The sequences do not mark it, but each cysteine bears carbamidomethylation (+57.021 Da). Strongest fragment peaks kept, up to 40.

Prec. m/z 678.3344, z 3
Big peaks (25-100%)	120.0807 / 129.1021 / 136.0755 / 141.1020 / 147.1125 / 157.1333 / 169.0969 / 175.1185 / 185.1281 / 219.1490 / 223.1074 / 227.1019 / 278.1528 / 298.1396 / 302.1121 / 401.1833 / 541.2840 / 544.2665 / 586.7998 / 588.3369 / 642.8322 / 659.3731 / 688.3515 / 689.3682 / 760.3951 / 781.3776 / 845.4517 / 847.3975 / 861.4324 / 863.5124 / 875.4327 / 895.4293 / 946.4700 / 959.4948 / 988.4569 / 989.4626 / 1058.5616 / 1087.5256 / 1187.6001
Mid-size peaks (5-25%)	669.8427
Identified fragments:
175.12  y(1)
861.43  y(7)
1087.53  y(9)
544.27  y(9)(2+)
847.40  b(7)
946.47  b(8)
Rank 1: LRM(ox)EVDSVPEELDEISR - probable
Chemical formula: C84H141N23O33S
Explained intensity: 18%
Bonds covered: 4 of 16
Order not fixed by the main ion series: L1-S7, P9-E10, E11-S16
Likely interfering peptide: APEVNWAAIEQK (2+, m/z 678.35): y(1) 147.11, b(2) 169.10, b(3) 298.14, y(5) 588.34, y(6) 659.37, y(7) 845.45, y(8) 959.49, y(9) 1058.56, y(10) 1187.60

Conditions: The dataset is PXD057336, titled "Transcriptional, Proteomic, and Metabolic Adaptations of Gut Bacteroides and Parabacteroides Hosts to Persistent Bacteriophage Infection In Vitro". Cleaved with trypsin. The spectra come from Orbitrap Exploris 480, and fragmentation was by HCD.